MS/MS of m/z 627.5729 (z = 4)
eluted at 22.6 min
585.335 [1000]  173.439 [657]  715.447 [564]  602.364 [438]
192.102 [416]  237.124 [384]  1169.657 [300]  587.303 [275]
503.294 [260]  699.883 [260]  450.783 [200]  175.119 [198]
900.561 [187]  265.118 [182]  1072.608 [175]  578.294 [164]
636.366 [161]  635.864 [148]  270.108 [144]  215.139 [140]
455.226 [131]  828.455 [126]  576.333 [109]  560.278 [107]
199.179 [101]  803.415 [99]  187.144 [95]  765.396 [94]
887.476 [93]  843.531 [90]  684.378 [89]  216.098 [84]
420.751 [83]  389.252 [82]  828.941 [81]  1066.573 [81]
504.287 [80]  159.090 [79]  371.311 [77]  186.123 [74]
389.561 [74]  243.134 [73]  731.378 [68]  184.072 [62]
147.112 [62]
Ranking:
#1 YTNNNKQM(ox)LNTPGDGKLVNTIR, 99%
Modified residues: oxidation on M8; Theoretical neutral mass: 2506.2598 Da; Intensity explained: 62%; Bond coverage: 11 of 21; Species: Clostridioides difficile; Neutral mass: 2506.262 Da
Fragment assignments: y1 175.119, y3-18^2 186.123, int(TI-28) 187.144, int(TI) 215.139, int(TN) 216.098, a2 237.124, b2 265.118, int(PGD) 270.108, y3 389.252, y8^2 450.783, int(PGDGK) 455.226, y4 503.294, y11-18^2 576.333, y11^2 585.335, y5 602.364, y12^2 635.864, y12^2 M+1 636.366, y13-17^2 684.378, y6 715.447, y7 843.531, y8 900.561, y10 1072.608, y11 1169.657

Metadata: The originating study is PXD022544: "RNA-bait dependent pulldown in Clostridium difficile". The biological source of the sample is Clostridioides difficile 630. Digestion was done with trypsin. Fragmentation: HCD; instrument: Orbitrap Fusion.